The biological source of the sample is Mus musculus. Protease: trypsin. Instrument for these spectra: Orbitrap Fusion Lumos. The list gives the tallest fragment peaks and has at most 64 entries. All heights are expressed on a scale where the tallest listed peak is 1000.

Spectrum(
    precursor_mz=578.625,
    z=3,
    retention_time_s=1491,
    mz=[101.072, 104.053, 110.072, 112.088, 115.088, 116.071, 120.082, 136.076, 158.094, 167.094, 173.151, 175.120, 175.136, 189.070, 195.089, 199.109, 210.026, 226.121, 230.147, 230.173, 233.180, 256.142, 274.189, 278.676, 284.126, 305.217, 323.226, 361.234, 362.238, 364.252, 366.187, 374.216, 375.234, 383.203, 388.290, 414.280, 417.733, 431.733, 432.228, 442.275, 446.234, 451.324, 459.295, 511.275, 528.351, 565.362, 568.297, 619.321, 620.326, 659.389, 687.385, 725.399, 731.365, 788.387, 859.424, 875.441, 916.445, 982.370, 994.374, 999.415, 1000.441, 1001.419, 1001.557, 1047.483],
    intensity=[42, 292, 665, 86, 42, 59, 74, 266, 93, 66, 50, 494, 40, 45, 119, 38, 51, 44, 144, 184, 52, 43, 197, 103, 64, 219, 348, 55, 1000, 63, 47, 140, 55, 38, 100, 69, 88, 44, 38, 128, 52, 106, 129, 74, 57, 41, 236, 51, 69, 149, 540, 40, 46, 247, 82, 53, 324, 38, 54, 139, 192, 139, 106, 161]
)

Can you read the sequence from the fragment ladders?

Precursor record: m/z 578.625 | charge 3+ | neutral mass 1732.853 Da.

Beginning at water plus a proton (19.018), read the y ions from the C-terminus:
y1 175.120: +156.102 = R
y? 374.216: +199.096 = perhaps A + Q (order unknown)
y? 511.275: +137.059 = H
y? 568.297: +57.022 = G
y? 731.365: +163.068 = Y
y? 788.387: +57.022 = G
y? 859.424: +71.037 = A
y? 916.445: +57.021 = G
y? 1047.483: +131.038 = M
What is left from the last y ion to MH+: 686.38 = an open gap

b ladder (N-terminus first), start = proton (1.007):
b1 362.238: +361.231 = G with the terminal +304.21
b2 459.295: +97.057 = P
b4 687.385: +228.090 = perhaps M + P, or N + N (order unknown)
b6 875.441: +188.056 = perhaps G + M (order unknown)

Partial sequence: [+304.2071]-GP{228.090}MGAGYGH{199.096}R.

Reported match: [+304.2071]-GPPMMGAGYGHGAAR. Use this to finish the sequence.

Gap 228.090 -> PM (228.093)
Gap 199.096 -> GAA (199.096)
The peptide's calculated mass is 1732.846 Da.

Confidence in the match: 0.99
Peak labels: 104.053 = imm(M); 110.072 = imm(H); 112.088 = imm(R-17); 136.076 = imm(Y); 158.094 = y1-17; 167.094 = int. GH-28; 175.120 = y1; 189.070 = int. MG; 195.089 = int. GH; 256.142 = y5^2; 305.217 = cleaved tag; 362.238 = b1; 366.187 = y7^2; 374.216 = y4; 459.295 = b2; 511.275 = y5; 528.351 = a3; 568.297 = y6; 659.389 = a4; 687.385 = b4; 731.365 = y7; 788.387 = y8; 859.424 = y9; 875.441 = b6; 916.445 = y10; 1047.483 = y11